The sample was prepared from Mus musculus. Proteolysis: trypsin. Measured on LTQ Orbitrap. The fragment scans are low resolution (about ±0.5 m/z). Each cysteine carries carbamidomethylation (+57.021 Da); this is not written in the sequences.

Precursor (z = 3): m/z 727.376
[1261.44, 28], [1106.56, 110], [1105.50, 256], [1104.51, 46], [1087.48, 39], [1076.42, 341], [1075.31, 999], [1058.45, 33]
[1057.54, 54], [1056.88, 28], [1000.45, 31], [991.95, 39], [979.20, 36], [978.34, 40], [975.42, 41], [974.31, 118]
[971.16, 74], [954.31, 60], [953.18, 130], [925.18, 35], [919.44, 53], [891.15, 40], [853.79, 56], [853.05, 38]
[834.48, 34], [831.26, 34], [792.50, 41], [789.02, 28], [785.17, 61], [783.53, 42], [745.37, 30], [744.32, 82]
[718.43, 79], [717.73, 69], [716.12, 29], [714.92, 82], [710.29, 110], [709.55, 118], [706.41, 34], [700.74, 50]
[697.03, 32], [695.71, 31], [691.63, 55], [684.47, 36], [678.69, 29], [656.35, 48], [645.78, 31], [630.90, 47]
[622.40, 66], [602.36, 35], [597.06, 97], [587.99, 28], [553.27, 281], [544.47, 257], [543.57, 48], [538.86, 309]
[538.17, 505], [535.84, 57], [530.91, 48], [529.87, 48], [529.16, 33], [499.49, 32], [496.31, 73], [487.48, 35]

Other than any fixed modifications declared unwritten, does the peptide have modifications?
Yes, this peptide carries a heavy SILAC label on K1 and a heavy SILAC label on R19.

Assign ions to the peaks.
496.31 y(4) | 597.06 y(5) | 744.32 y(6) | 978.34 y(8) | 1075.31 y(9) | 538.17 y(9)^2+ | 1261.44 y(11) | 919.44 b(8) | 1105.50 b(10) | 553.27 b(10)^2+ | 792.50 b(14)^2+ | 1000.45 b(18)^2+ | 544.47 b(10)-18^2+ | 710.29 b(13)-17^2+ or b(13)-18^2+ | 745.37 y(6) isotope | 1076.42 y(9) isotope | 1106.56 b(10) isotope

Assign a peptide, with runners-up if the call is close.
#1 K[+6.0201]PVTDCVISVPSFFTDAER[+6.0201] (prob. 99%)

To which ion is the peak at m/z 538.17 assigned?
Ion y(9)^2+ is the peak at m/z 538.17: the last 9 residues (PSFFTDAER), charge 2+.

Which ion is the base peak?
The ion observed at m/z 1075.31 is y(9). It represents the last 9 residues (PSFFTDAER), charge 1+.